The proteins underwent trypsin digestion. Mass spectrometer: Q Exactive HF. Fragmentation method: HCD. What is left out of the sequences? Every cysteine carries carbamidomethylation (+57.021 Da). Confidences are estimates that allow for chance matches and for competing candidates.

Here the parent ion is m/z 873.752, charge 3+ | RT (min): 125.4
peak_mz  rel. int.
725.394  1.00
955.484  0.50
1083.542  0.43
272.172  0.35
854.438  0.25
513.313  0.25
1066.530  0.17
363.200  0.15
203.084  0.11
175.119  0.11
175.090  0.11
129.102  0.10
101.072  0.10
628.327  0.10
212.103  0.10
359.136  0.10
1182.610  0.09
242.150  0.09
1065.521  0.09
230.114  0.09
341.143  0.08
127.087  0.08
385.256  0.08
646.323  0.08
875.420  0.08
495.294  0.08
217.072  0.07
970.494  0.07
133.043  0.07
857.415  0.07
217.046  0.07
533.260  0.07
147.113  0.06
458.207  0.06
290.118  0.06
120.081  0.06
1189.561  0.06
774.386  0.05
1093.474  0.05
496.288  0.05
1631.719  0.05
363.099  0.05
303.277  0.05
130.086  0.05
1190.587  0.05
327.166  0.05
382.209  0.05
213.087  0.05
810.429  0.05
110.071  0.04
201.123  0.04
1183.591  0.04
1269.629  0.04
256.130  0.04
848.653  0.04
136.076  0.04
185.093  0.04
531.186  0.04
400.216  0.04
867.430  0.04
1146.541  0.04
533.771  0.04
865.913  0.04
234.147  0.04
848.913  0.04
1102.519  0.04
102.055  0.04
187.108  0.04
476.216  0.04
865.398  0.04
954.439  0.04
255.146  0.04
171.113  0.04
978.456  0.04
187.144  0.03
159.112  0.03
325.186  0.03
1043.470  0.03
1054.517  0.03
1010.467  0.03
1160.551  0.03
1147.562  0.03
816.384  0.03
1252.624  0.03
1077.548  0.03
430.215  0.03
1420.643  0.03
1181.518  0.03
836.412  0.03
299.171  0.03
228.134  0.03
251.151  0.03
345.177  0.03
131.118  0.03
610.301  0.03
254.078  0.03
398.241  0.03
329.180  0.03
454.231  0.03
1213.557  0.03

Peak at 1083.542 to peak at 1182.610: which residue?
A residue mass of 99.068, that of valine (V), matches the observed gap of 99.068.

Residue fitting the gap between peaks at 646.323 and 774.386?
It works out to 128.063, which fits glutamine (Q) (residue mass 128.059).

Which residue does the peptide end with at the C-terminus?
Arginine, R.

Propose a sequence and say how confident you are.
1. AMSSVGIQTISDCSVQTEPDQLPR [almost certain, 99%]

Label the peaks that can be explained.
101.072  immonium Q
102.055  immonium E
133.043  immonium C(cam)
159.112  int SV-CO
171.113  int GI
175.090  a(2)
175.119  y(1)
185.093  int PD-CO
187.108  int SV
201.123  int IS
203.084  b(2)
212.103  int QT-H2O
213.087  int PD
228.134  int VQ
230.114  int QT
242.150  int IQ
255.146  y(2)-NH3
272.172  y(2)
290.118  b(3)
299.171  int GIQ
329.180  int VQT
341.143  int PDQ
359.136  b(4)-H2O
363.099  int SDC
363.200  y(6) 2+
385.256  y(3)
398.241  int VGIQ
400.216  int GIQT
454.231  int PDQL
458.207  b(5)-H2O
476.216  b(5)
496.288  y(4)-NH3
513.313  y(4)
646.323  b(7)
725.394  y(6)
774.386  b(8)
854.438  y(7)
857.415  b(9)-H2O
875.420  b(9)
955.484  y(8)
970.494  b(10)-H2O
978.456  y(17)-H2O 2+
1065.521  y(9)-H2O
1066.530  y(9)-NH3
1083.542  y(9)
1182.610  y(10)
1190.587  b(12)
1252.624  y(11)-NH3
1269.629  y(11)
1631.719  y(14)

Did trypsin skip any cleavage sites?
Zero.